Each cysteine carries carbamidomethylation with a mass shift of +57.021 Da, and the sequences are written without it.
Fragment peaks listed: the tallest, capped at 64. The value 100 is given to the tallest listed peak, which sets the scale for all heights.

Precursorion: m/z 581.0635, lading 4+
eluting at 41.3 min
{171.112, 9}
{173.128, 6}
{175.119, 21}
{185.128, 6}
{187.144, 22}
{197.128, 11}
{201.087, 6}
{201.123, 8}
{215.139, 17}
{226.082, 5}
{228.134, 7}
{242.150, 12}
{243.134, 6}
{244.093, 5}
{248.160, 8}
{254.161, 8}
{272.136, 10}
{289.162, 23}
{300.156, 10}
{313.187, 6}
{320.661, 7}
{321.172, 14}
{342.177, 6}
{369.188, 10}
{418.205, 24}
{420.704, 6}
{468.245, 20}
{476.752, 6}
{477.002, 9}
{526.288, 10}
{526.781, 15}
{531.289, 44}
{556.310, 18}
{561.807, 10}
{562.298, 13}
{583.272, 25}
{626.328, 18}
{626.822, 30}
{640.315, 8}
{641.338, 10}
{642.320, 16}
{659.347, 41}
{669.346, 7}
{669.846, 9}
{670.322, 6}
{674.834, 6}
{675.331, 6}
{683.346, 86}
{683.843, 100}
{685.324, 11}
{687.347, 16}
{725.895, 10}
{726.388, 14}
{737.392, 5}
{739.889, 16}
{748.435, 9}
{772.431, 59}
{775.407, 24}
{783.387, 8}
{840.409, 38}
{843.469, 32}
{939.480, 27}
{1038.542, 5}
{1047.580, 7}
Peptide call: RPDRDAQLVAENIALQLENR
Confidence: 99%
Mods: none
Chemical formula: C97H165N33O33
Explained intensity: 65%
Protein: Small ribosomal subunit protein uS3 (rpsC, C7GCZ9)
Residues: 107-126
Measured neutral mass: 2320.225 Da
Residues the ladder does not order: R1-P2, R4-D5, A6-L8
Labelled peaks: 171.11: int VA; 175.12: y1; 185.13: int IA; 201.09: int AE; 215.14: int LE-CO; 226.08: int EN-H2O; 228.13: int NI; 242.15: int QL; 243.13: int LE; 244.09: int EN; 254.16: b2; 272.14: y2-NH3; 289.16: y2; 300.16: int VAE; 313.19: int AQL; 320.66: b5 2+; 321.17: y5-H2O 2+; 369.19: b3; 418.21: y3; 476.75: b8 2+; 526.29: b9 2+; 531.29: y4; 561.81: b10 2+; 626.33: b11 2+; 640.32: b5; 641.34: y5-H2O; 642.32: y5-NH3; 659.35: y5; 674.83: b12-NH3 2+; 675.33: b12-NH3 2+ M+1; 683.35: b12 2+; 683.84: b12 2+ M+1; 739.89: b13 2+; 772.43: y6; 775.41: b14 2+; 843.47: y7

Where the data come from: Sample source (organism): Roseburia intestinalis L1-82. Mid-exponential cultures; bead-beating lysis, TCA precipitation, SDS-PAGE cut into five slices, in-gel tryptic digestion, C18 ZipTip desalting; nanoLC-MS/MS on Q Exactive; MaxQuant label-free quantification. Sample conditions: strain: L1-82; genome: PRJNA30005; medium: YCFA with 0.5% acetylated galactoglucomannan; time: mid-exponential phase. Proteins were cut into peptides with trypsin. Spectra were acquired by HCD fragmentation; the instrument was Q Exactive.